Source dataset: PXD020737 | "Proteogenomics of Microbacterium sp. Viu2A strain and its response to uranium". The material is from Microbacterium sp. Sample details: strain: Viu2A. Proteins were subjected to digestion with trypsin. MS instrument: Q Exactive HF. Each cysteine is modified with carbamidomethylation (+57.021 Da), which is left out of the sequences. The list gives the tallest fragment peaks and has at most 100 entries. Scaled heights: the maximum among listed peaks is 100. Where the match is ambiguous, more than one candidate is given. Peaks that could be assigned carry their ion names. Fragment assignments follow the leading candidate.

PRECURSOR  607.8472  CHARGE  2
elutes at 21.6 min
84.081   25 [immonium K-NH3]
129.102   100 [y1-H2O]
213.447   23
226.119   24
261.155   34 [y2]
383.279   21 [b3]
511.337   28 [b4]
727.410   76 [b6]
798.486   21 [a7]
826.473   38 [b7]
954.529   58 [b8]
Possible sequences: {"RLIQSEVQNK": 0.99}
Modified residues: none | Monoisotopic mass: 1213.6779 Da | Precursor error: +1.6 ppm | Share of listed intensity explained: 90% | Cleavages seen: 5 of 9 | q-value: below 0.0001